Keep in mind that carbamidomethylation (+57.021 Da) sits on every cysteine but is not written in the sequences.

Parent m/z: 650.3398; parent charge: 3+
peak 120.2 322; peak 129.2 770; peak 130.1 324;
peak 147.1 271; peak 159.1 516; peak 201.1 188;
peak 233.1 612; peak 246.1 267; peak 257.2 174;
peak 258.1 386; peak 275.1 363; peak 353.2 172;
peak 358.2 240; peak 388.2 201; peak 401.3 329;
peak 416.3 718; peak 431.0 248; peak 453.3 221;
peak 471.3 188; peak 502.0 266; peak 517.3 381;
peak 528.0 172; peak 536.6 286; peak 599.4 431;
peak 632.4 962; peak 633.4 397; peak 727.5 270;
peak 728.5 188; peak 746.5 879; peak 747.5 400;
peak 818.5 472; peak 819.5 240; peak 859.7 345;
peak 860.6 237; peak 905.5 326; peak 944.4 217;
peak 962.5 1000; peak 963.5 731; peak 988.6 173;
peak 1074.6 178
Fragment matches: 147.1 y1; 275.1 y2; 388.2 y3; 517.3 y4; 632.4 y5; 818.5 y6; 905.5 y7; 453.3 y7^2; 962.5 y8; 746.5 b6; 129.2 y1-H2O; 257.2 y2-H2O; 233.1 a2; 120.2 imm F; 159.1 imm W; 633.4 y5+i; 747.5 b6+i; 819.5 y6+i; 963.5 y8+i
Interpretation: LFKIEDLQGSWDEIQK, 99%
PTMs: none
Formula: C89H137N21O28
Explained intensity: 61%
Bonds covered: 9 of 15
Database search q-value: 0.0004

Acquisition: The specimen is from Methylorubrum extorquens PA1. The sample: strain: PA1; material: bacterial cells. The sample was digested using trypsin. MS2 spectra: HCD, acquired on Orbitrap Fusion. The fragment scans are low resolution (about ±0.5 m/z).